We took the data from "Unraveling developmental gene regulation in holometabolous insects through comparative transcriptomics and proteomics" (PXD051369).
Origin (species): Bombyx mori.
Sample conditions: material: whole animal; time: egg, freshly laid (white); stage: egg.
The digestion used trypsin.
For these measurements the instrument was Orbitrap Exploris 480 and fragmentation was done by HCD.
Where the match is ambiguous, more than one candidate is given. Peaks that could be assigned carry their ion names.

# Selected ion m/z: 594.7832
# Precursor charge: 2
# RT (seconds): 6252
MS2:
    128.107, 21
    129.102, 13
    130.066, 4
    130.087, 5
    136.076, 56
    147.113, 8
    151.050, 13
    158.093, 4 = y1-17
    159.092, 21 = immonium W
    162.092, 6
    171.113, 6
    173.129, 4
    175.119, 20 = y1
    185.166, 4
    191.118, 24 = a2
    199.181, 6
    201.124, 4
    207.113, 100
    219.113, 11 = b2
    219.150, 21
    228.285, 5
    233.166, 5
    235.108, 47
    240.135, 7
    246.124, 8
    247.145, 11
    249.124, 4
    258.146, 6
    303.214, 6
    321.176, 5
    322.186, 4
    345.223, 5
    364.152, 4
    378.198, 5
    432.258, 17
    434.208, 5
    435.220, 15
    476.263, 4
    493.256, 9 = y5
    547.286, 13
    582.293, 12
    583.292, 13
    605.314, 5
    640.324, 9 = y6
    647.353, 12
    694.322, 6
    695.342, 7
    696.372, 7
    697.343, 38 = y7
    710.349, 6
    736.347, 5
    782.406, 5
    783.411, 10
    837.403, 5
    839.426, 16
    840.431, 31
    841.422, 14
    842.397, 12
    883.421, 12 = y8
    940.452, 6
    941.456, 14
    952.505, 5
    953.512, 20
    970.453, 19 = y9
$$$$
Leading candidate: AFSWGFGGFGR
Est. probability: 99%
Mods: none
Chemical formula: C58H73N15O13
Matched intensity: 20%
Bonds covered: 6 of 10
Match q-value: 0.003
Measured neutral mass: 1187.552 Da
Likely also present: SFLGSLFGGSSK, 2+, precursor 593.81. Ions: y1 147.113, b2 235.108, y3 321.176, y4 378.198, y5 435.220, y6 582.293, y8 782.406, y9 839.426